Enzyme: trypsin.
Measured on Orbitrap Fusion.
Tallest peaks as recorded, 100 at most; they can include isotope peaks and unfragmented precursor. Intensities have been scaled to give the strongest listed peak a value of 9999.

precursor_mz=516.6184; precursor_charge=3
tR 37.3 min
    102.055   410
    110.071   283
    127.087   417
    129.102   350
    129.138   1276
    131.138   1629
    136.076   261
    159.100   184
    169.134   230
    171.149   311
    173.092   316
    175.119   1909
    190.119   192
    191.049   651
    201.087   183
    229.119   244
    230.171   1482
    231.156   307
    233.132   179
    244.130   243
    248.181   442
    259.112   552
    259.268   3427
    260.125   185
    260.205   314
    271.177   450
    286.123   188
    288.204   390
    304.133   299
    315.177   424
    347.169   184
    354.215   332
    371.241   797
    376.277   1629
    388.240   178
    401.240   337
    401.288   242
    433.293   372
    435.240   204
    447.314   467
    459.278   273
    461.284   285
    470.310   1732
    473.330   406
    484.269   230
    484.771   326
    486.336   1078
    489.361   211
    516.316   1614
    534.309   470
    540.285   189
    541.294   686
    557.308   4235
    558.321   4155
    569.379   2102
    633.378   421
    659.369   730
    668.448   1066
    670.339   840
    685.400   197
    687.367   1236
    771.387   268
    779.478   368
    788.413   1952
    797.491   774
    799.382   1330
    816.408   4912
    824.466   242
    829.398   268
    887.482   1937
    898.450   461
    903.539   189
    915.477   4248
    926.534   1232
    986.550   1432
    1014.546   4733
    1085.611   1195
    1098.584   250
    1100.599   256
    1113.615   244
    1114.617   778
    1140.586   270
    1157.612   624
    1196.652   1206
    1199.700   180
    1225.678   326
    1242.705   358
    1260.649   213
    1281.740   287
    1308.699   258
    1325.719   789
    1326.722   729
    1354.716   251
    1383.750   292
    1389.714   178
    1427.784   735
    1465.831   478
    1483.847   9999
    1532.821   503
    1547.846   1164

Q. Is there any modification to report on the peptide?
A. Yes, it carries a TMT 6/10/11-plex tag on the N-terminus and oxidation on M9.

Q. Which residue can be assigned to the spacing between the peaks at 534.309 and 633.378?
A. Gap 99.069: valine (V), residue mass 99.068.

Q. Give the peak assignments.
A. 175.119 -> y1 +R, 288.204 -> y2 +I, 435.240 -> y3 +M[+15.9949], 534.309 -> y4 +V, 633.378 -> y5 +V, 558.321 -> b3 +[+229.1629]-RGD, 687.367 -> b4 +E, 816.408 -> b5 +E, 915.477 -> b6 +V, 1014.546 -> b7 +V, 1113.615 -> b8 +V, 557.308 -> b8²⁺, 1260.649 -> b9 +M[+15.9949], 271.177 -> y2-NH3, 371.241 -> y3-CH4SO, 470.310 -> y4-CH4SO, 569.379 -> y5-CH4SO, 668.448 -> y6-CH4SO, 797.491 -> y7-CH4SO, 926.534 -> y8-CH4SO, 1098.584 -> y10-CH4SO, 541.294 -> b3-NH3, 670.339 -> b4-NH3, 799.382 -> b5-NH3, 898.450 -> b6-NH3, 1196.652 -> b9-CH4SO, 659.369 -> a4, 788.413 -> a5, 887.482 -> a6, 986.550 -> a7, 1547.846 -> p, 102.055 -> immonium E, 230.171 -> tag ion, 129.138 -> tag reporter, 131.138 -> tag reporter

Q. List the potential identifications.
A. [+229.1629]-RGDEEVVVM[+15.9949]IR 99%

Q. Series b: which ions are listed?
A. b3, b4, b5, b6, b7, b8 and b9.

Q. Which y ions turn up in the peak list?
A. y1, y2, y3, y4 and y5.